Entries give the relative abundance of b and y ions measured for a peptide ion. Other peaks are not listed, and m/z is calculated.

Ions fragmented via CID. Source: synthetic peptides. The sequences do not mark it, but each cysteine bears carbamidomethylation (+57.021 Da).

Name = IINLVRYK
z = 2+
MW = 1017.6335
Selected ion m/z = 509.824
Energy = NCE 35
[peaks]
mass=147.113;height=0.7 (y1)
mass=227.175;height=15.8 (b2)
mass=283.176;height=0.3 (y4++)
mass=310.176;height=5.1 (y2)
mass=339.719;height=1.2 (y5++)
mass=341.218;height=21.5 (b3)
mass=355.240;height=1.2 (b6++)
mass=396.740;height=40.7 (y6++)
mass=453.282;height=32.7 (y7++)
mass=454.302;height=10.8 (b4)
mass=466.277;height=12.6 (y3)
mass=553.371;height=1.6 (b5)
mass=565.346;height=35.3 (y4)
mass=678.430;height=19.8 (y5)
mass=709.472;height=9.0 (b6)
mass=792.473;height=100.0 (y6)
mass=872.535;height=7.3 (b7)
mass=905.557;height=3.2 (y7)

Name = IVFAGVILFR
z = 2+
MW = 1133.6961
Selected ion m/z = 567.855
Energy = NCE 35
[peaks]
mass=175.119;height=4.5 (y1)
mass=213.160;height=19.1 (b2)
mass=322.187;height=32.1 (y2)
mass=324.216;height=20.3 (y5++)
mass=360.228;height=12.6 (b3)
mass=388.245;height=1.0 (y7++)
mass=431.265;height=23.0 (b4)
mass=435.271;height=20.3 (y3)
mass=461.779;height=32.4 (y8++)
mass=488.287;height=10.5 (b5)
mass=511.313;height=7.1 (y9++)
mass=548.355;height=37.4 (y4)
mass=587.355;height=20.5 (b6)
mass=647.424;height=10.4 (y5)
mass=700.439;height=21.5 (b7)
mass=704.445;height=42.6 (y6)
mass=775.482;height=19.7 (y7)
mass=813.523;height=28.7 (b8)
mass=922.551;height=100.0 (y8)
mass=960.592;height=7.5 (b9)
mass=1021.619;height=2.3 (y9)

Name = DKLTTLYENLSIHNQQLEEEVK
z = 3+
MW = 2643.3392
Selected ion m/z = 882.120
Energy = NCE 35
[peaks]
mass=280.158;height=0.7 (b5++)
mass=317.158;height=0.2 (y5++)
mass=357.213;height=9.3 (b3)
mass=373.700;height=0.1 (y6++)
mass=375.224;height=1.0 (y3)
mass=418.232;height=0.2 (b7++)
mass=437.729;height=0.1 (y7++)
mass=458.261;height=4.6 (b4)
mass=501.759;height=0.1 (y8++)
mass=504.266;height=5.0 (y4)
mass=558.780;height=0.8 (y9++)
mass=559.309;height=2.1 (b5)
mass=596.316;height=0.3 (b10++)
mass=627.310;height=12.4 (y10++)
mass=633.309;height=3.3 (y5)
mass=672.393;height=9.5 (b6)
mass=683.852;height=3.1 (y11++)
mass=696.374;height=0.3 (b12++)
mass=727.368;height=10.5 (y12++)
mass=746.393;height=4.1 (y6)
mass=764.904;height=4.4 (b13++)
mass=783.910;height=3.4 (y13++)
mass=821.925;height=5.0 (b14++)
mass=835.456;height=6.8 (b7)
mass=840.931;height=16.0 (y14++)
mass=874.452;height=1.9 (y7)
mass=885.955;height=0.1 (b15++)
mass=905.453;height=14.0 (y15++)
mass=949.984;height=4.0 (b16++)
mass=964.499;height=2.7 (b8)
mass=986.984;height=63.0 (y16++)
mass=1002.510;height=6.0 (y8)
mass=1006.526;height=3.8 (b17++)
mass=1043.526;height=34.0 (y17++)
mass=1071.047;height=7.2 (b18++)
mass=1078.542;height=3.0 (b9)
mass=1094.050;height=49.3 (y18++)
mass=1116.553;height=13.5 (y9)
mass=1135.569;height=11.9 (b19++)
mass=1144.574;height=100.0 (y19++)
mass=1191.626;height=13.1 (b10)
mass=1200.090;height=19.3 (b20++)
mass=1201.116;height=83.7 (y20++)
mass=1249.624;height=7.1 (b21++)
mass=1253.612;height=11.1 (y10)
mass=1265.163;height=0.5 (y21++)
mass=1278.658;height=1.0 (b11)
mass=1366.696;height=2.4 (y11)
mass=1391.742;height=2.7 (b12)
mass=1453.728;height=4.3 (y12)
mass=1528.801;height=0.8 (b13)
mass=1566.812;height=0.4 (y13)
mass=1642.844;height=0.2 (b14)
mass=1680.855;height=0.4 (y14)
mass=1809.898;height=0.3 (y15)
mass=1898.961;height=0.3 (b16)
mass=1972.961;height=0.1 (y16)

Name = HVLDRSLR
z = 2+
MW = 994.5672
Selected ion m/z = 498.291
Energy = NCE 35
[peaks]
mass=175.119;height=21.3 (y1)
mass=233.126;height=0.2 (b4++)
mass=237.135;height=48.9 (b2)
mass=266.172;height=7.2 (y4++)
mass=288.203;height=3.5 (y2)
mass=311.177;height=0.5 (b5++)
mass=323.685;height=0.6 (y5++)
mass=350.219;height=3.1 (b3)
mass=354.693;height=1.6 (b6++)
mass=375.235;height=24.2 (y3)
mass=380.227;height=7.7 (y6++)
mass=411.235;height=3.0 (b7++)
mass=429.761;height=10.4 (y7++)
mass=465.246;height=100.0 (b4)
mass=531.336;height=86.9 (y4)
mass=621.347;height=5.2 (b5)
mass=646.363;height=6.0 (y5)
mass=708.379;height=2.8 (b6)
mass=759.447;height=16.5 (y6)
mass=821.463;height=35.9 (b7)
mass=858.516;height=1.9 (y7)

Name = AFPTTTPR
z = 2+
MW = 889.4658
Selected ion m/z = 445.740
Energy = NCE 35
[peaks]
mass=175.119;height=0.4 (y1)
mass=219.113;height=5.9 (b2)
mass=272.172;height=0.5 (y2)
mass=288.161;height=0.1 (y5++)
mass=316.166;height=0.6 (b3)
mass=336.687;height=100.0 (y6++)
mass=373.219;height=0.8 (y3)
mass=410.222;height=0.2 (y7++)
mass=417.213;height=1.4 (b4)
mass=474.267;height=1.5 (y4)
mass=518.261;height=0.4 (b5)
mass=575.315;height=1.2 (y5)
mass=619.309;height=0.5 (b6)
mass=672.367;height=17.5 (y6)
mass=716.361;height=0.6 (b7)
mass=819.436;height=0.1 (y7)

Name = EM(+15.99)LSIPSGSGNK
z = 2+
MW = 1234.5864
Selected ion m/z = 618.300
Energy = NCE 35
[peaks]
mass=261.156;height=0.6 (y2)
mass=275.135;height=0.1 (y6++)
mass=277.085;height=3.4 (b2)
mass=318.177;height=1.2 (y3)
mass=323.661;height=0.2 (y7++)
mass=390.169;height=3.2 (b3)
mass=405.209;height=2.0 (y4)
mass=462.231;height=2.8 (y5)
mass=477.201;height=1.1 (b4)
mass=480.261;height=1.1 (y10++)
mass=549.263;height=1.5 (y6)
mass=590.285;height=13.7 (b5)
mass=646.315;height=100.0 (y7)
mass=687.338;height=0.4 (b6)
mass=759.400;height=9.4 (y8)
mass=774.370;height=0.7 (b7)
mass=831.392;height=0.5 (b8)
mass=846.432;height=9.4 (y9)
mass=918.424;height=0.2 (b9)
mass=959.516;height=9.3 (y10)
mass=1089.488;height=0.5 (b11)

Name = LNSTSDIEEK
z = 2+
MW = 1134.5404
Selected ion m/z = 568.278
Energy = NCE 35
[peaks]
mass=228.134;height=29.7 (b2)
mass=276.155;height=7.2 (y2)
mass=315.166;height=6.9 (b3)
mass=317.158;height=0.1 (y5++)
mass=405.198;height=8.9 (y3)
mass=411.198;height=0.1 (y7++)
mass=416.214;height=3.2 (b4)
mass=454.714;height=2.1 (y8++)
mass=503.246;height=5.0 (b5)
mass=511.735;height=5.9 (y9++)
mass=518.282;height=7.0 (y4)
mass=618.273;height=3.1 (b6)
mass=633.309;height=9.1 (y5)
mass=720.341;height=37.5 (y6)
mass=731.357;height=2.8 (b7)
mass=821.389;height=23.8 (y7)
mass=860.400;height=3.1 (b8)
mass=908.421;height=100.0 (y8)
mass=989.442;height=2.6 (b9)
mass=1022.464;height=8.2 (y9)

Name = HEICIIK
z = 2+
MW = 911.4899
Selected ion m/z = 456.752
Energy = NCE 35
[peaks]
mass=147.113;height=16.0 (y1)
mass=260.197;height=15.7 (y2)
mass=267.109;height=41.7 (b2)
mass=267.159;height=41.7 (y4++)
mass=270.615;height=5.2 (b4++)
mass=327.157;height=2.6 (b5++)
mass=373.281;height=3.6 (y3)
mass=380.193;height=6.4 (b3)
mass=383.699;height=0.9 (b6++)
mass=388.223;height=0.7 (y6++)
mass=533.312;height=11.7 (y4)
mass=540.224;height=23.1 (b4)
mass=646.396;height=100.0 (y5)
mass=653.308;height=69.1 (b5)
mass=766.392;height=71.6 (b6)
mass=775.438;height=79.6 (y6)

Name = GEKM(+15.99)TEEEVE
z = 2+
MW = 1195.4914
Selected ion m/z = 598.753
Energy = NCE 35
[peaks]
mass=187.071;height=1.4 (b2)
mass=247.129;height=21.6 (y2)
mass=315.166;height=2.6 (b3)
mass=346.650;height=0.1 (b6++)
mass=376.171;height=5.3 (y3)
mass=411.171;height=1.2 (b7++)
mass=462.202;height=5.3 (b4)
mass=475.692;height=15.9 (b8++)
mass=505.214;height=14.6 (y4)
mass=525.226;height=100.0 (b9++)
mass=563.249;height=10.8 (b5)
mass=570.242;height=3.2 (y9++)
mass=634.257;height=4.0 (y5)
mass=692.292;height=30.3 (b6)
mass=735.304;height=6.3 (y6)
mass=821.335;height=21.5 (b7)
mass=882.340;height=4.3 (y7)
mass=950.377;height=61.5 (b8)
mass=1010.435;height=6.6 (y8)
mass=1049.446;height=55.2 (b9)

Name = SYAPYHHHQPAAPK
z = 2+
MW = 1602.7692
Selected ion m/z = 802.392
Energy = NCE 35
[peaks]
mass=244.166;height=20.7 (y2)
mass=251.103;height=2.3 (b2)
mass=315.203;height=6.4 (y3)
mass=322.140;height=2.0 (b3)
mass=386.240;height=2.6 (y4)
mass=419.193;height=0.8 (b4)
mass=443.238;height=0.5 (y8++)
mass=483.293;height=72.0 (y5)
mass=511.768;height=10.8 (y9++)
mass=582.256;height=1.4 (b5)
mass=593.299;height=8.5 (y10++)
mass=611.351;height=10.5 (y6)
mass=641.826;height=100.0 (y11++)
mass=645.294;height=8.0 (b11++)
mass=677.344;height=31.9 (y12++)
mass=680.813;height=54.4 (b12++)
mass=719.315;height=23.5 (b6)
mass=748.410;height=34.5 (y7)
mass=856.374;height=26.3 (b7)
mass=885.469;height=34.2 (y8)
mass=993.433;height=27.4 (b8)
mass=1022.528;height=11.9 (y9)
mass=1121.491;height=75.2 (b9)
mass=1185.591;height=2.2 (y10)
mass=1282.644;height=8.4 (y11)
mass=1289.581;height=11.5 (b11)
mass=1360.618;height=39.8 (b12)

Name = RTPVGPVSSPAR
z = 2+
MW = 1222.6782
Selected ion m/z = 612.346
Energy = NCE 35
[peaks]
mass=175.119;height=9.0 (y1)
mass=246.156;height=1.0 (y2)
mass=258.156;height=10.7 (b2)
mass=304.679;height=3.9 (b6++)
mass=343.209;height=9.0 (y3)
mass=354.214;height=2.6 (b7++)
mass=355.209;height=1.8 (b3)
mass=357.201;height=2.7 (y7++)
mass=385.711;height=1.4 (y8++)
mass=430.241;height=7.6 (y4)
mass=435.246;height=1.4 (y9++)
mass=441.246;height=0.1 (b9++)
mass=454.277;height=13.9 (b4)
mass=483.772;height=19.9 (y10++)
mass=489.772;height=4.5 (b10++)
mass=511.299;height=11.9 (b5)
mass=517.273;height=9.0 (y5)
mass=525.291;height=7.2 (b11++)
mass=534.296;height=7.1 (y11++)
mass=616.341;height=1.2 (y6)
mass=707.420;height=24.8 (b7)
mass=713.394;height=13.4 (y7)
mass=770.416;height=33.4 (y8)
mass=794.452;height=16.9 (b8)
mass=869.484;height=5.7 (y9)
mass=881.484;height=48.7 (b9)
mass=966.537;height=100.0 (y10)
mass=978.537;height=2.2 (b10)
mass=1049.574;height=59.4 (b11)
mass=1067.584;height=65.5 (y11)

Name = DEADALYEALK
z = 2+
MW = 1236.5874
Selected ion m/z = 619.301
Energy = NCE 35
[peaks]
mass=245.077;height=56.5 (b2)
mass=260.197;height=9.5 (y2)
mass=312.174;height=0.2 (y5++)
mass=316.114;height=24.5 (b3)
mass=331.234;height=16.1 (y3)
mass=404.234;height=0.3 (y7++)
mass=431.141;height=28.5 (b4)
mass=460.277;height=33.3 (y4)
mass=497.266;height=11.6 (y9++)
mass=502.178;height=35.4 (b5)
mass=561.787;height=1.5 (y10++)
mass=615.262;height=0.1 (b6)
mass=623.340;height=4.5 (y5)
mass=736.424;height=68.4 (y6)
mass=778.325;height=22.9 (b7)
mass=807.461;height=56.2 (y7)
mass=907.368;height=11.0 (b8)
mass=922.488;height=61.8 (y8)
mass=978.405;height=12.2 (b9)
mass=993.525;height=100.0 (y9)
mass=1091.489;height=25.6 (b10)